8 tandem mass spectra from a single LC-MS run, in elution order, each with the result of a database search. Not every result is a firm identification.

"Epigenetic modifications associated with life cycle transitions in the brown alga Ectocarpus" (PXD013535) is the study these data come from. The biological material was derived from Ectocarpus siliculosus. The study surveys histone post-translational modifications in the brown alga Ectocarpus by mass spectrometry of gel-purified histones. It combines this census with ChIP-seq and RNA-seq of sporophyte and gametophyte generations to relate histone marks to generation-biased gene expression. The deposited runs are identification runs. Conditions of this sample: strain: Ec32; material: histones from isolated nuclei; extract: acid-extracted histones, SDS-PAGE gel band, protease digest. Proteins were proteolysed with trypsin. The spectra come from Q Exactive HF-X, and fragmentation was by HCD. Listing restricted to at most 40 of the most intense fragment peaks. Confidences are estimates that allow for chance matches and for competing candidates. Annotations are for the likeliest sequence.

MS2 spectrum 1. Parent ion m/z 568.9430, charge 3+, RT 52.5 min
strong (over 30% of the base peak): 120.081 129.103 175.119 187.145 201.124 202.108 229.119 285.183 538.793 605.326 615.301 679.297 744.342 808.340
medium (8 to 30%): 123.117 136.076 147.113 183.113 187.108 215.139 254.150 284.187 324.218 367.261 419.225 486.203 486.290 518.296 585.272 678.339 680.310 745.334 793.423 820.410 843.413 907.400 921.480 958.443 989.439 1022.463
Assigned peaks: none made
Possible identities: unassigned

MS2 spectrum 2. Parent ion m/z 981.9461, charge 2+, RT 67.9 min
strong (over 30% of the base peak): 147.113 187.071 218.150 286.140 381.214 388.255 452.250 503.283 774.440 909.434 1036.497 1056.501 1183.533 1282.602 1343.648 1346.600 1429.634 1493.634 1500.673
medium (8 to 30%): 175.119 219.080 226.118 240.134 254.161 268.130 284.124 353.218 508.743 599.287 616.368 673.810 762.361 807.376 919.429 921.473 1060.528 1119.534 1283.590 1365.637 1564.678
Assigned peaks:
b3	286.140
y2	218.150
y4	388.255
y12	1346.600
b5-H2O	452.250
b2	187.071
y13-CH4SO	1429.634
b4-H2O	381.214
y11	1183.533
y8	774.440
y5	503.283
y1	147.113
y14-CH4SO	1500.673
y13	1493.634
y6	616.368
y14	1564.678
b6-H2O	599.287
internal AM(ox)	219.080
b3-H2O	268.130
Possible identities:
- EGVLAM(ox)YMDM(diox)GTLDGIAK, probability 65%
- EGVLAM(ox)YM(diox)DMGTLDGIAK, probability 25%
The doubt is over which residue is modified.
Protein's organism: Ectocarpus siliculosus

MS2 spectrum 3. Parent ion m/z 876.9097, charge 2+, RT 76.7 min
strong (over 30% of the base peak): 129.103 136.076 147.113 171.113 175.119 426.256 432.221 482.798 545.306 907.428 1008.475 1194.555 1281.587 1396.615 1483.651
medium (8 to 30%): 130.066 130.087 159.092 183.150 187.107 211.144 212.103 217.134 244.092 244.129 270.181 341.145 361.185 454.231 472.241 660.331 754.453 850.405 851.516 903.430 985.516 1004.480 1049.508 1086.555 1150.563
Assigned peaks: none made
Possible identities: unidentified

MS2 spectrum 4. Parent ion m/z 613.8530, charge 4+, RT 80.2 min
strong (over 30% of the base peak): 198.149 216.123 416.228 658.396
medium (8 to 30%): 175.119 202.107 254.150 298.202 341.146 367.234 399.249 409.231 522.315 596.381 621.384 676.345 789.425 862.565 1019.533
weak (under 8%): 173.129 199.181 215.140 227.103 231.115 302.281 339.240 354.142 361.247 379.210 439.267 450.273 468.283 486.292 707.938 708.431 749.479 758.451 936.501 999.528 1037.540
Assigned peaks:
y11(2+)	658.396
b8	789.425
y1	175.119
b7	676.345
y3	409.231
y7	862.565
y5	621.384
b10-H2O	1019.533
internal PEN	341.146
y4	522.315
y6	749.479
y12(2+)	707.938
y11(3+)	439.267
b10	1037.540
b9	936.501
y13(2+)	758.451
b4	379.210
Possible identities:
- GIAHPEAIFTVPENILKVLPHR selected as M+1, probability 99%
Elemental formula: C114H183N31O29
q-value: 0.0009
Protein's organism: Ectocarpus siliculosus

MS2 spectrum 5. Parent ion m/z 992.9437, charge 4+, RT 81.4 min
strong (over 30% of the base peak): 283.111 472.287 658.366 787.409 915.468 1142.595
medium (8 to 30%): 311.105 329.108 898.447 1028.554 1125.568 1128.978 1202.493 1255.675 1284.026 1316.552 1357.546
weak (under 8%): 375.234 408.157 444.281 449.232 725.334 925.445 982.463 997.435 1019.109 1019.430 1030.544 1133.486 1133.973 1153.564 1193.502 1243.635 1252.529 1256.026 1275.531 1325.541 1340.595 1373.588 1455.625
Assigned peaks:
y4	472.287
y7	915.468
y5	658.366
a2	283.111
y6	787.409
y9	1142.595
y8	1028.554
b2	311.105
b23(2+)	1357.546
y7-NH3	898.447
y9-NH3	1125.568
y10	1255.675
y3	375.234
y7-H2O(2+)	449.232
b11	1340.595
b8	982.463
b6	725.334
b3	408.157
b12	1455.625
Possible identities:
- M(ox)YPLGFKEWGDDM(diox)KFDASDEDGMINLQEWPTVR, probability 20%
- M(ox)YPLGFKEWGDDMKFDASDEDGM(diox)INLQEWPTVR, probability 15%
The doubt is over which residue is modified.

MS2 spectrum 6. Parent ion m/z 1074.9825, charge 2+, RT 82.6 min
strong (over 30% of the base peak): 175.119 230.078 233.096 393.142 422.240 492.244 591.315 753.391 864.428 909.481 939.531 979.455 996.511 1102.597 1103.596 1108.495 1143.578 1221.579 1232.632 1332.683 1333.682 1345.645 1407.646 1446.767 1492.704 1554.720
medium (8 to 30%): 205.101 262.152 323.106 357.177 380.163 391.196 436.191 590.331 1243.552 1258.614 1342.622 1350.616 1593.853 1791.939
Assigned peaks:
y12	1407.646
y13	1554.720
y4	492.244
y10	1221.579
y9	1108.495
b2	233.096
y1	175.119
y8	979.455
y5	591.315
y7	864.428
a2	205.101
y3	391.196
y11	1350.616
b3	380.163
Possible identities:
- TMFSQFGELEDC(pam)VVTTDR, probability 75%

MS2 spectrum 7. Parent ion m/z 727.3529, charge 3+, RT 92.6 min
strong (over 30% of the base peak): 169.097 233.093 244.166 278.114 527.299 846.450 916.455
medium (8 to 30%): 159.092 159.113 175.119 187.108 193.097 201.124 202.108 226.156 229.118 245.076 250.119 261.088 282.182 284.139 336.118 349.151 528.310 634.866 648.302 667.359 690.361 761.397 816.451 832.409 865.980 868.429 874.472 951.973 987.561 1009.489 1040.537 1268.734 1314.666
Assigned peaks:
b2	278.114
y2	244.166
y16(2+)	916.455
y4	527.299
y7	846.450
internal AP	169.097
b2-NH3	261.088
y17(2+)	951.973
b3	349.151
y5	690.361
immonium W	159.092
a2	250.119
y2-H2O	226.156
y14(2+)	832.409
internal PW	284.139
Possible identities:
- YNAPASYVFEGIGVYPWPK + a sodium ion in place of a proton (+21.982 Da) (site open), probability 40%

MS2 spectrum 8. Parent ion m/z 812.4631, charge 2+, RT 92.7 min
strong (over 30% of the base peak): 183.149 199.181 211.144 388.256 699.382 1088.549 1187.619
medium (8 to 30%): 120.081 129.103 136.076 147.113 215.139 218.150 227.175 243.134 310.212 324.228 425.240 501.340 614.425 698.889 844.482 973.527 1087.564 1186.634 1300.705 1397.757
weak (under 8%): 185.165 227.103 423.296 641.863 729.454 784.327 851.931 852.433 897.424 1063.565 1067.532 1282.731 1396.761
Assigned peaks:
y13(2+)	699.382
internal LP	211.144
internal LP-CO	183.149
y11	1187.619
y10	1088.549
a2	199.181
y4	388.256
internal PLV	310.212
y13	1397.757
internal PLVD	425.240
b2	227.175
y2	218.150
y12	1300.705
y9	973.527
y1	147.113
y1-H2O	129.103
b3	324.228
y8	844.482
y5	501.340
y6	614.425
y7	729.454
internal LPLV	423.296
Possible identities:
- LLPLVDEN(deam)DLIGLAK, probability 99%
Elemental formula: C74H126N16O24
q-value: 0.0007
Protein's organism: Ectocarpus siliculosus